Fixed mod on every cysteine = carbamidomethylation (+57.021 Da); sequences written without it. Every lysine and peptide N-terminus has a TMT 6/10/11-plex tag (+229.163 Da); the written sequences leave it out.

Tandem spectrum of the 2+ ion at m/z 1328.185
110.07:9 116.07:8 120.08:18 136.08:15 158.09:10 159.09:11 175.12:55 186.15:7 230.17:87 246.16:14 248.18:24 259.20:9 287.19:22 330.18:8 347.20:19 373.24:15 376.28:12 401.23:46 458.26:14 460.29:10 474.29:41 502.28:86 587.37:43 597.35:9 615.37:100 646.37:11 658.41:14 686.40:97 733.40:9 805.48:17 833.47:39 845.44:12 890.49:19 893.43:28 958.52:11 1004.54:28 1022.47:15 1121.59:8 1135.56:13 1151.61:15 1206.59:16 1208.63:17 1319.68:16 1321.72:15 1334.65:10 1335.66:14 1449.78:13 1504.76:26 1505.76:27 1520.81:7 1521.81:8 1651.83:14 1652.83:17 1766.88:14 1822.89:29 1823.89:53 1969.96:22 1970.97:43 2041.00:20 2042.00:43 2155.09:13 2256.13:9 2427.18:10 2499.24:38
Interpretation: GNTLAFGNFGLQALECSWITAR
Estimated probability: 99%
Also possible: none in contention
Modifications: only the fixed ones
Elemental formula: C116[13C]4H184N31[15N]O34S
Calculated mass: 2654.3478 Da
Cleavages seen: 21 of 21
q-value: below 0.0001
Measured neutral mass: 2654.355 Da
Ions assigned: immonium F 120.08, y1-NH3+ 158.09, immonium W 159.09, y1+ 175.12, tag ion 230.17, y2+ 246.16, a1+ 259.20, b1+ 287.19, y3-NH3+ 330.18, y3+ 347.20, a2+ 373.24, b2+ 401.23, y4+ 460.29, a3+ 474.29, b3+ 502.28, a4+ 587.37, b4-H2O+ 597.35, b4+ 615.37, y5+ 646.37, a5+ 658.41, b5+ 686.40, y6+ 733.40, a6+ 805.48, b6+ 833.47, b7+ 890.49, y7+ 893.43, b8+ 1004.54, y8+ 1022.47, y9+ 1135.56, b9+ 1151.61, y10+ 1206.59, b10+ 1208.63, prec-NH3++ 1319.68, b11+ 1321.72, y11+ 1334.65, y11+ isotope 1335.66, b12+ 1449.78, y13+ 1504.76, y13+ isotope 1505.76, b13+ 1520.81, b13+ isotope 1521.81, y14+ 1651.83, y14+ isotope 1652.83, y16+ 1822.89, y16+ isotope 1823.89, y17+ 1969.96, y17+ isotope 1970.97, y18+ 2041.00, y18+ isotope 2042.00

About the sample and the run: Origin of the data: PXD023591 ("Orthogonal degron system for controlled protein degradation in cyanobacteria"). Organism: Synechococcus elongatus PCC 7942 = FACHB-805. Conditions of this sample: strain: PCC 7942; method: TMT labelling, nanoLC-MS/MS Q Exactive HF-X, HCD DDA; mixed conditions: uninduced, 2 h induced, 4 h induced degron system (3 replicates each). Proteins were subjected to digestion with trypsin.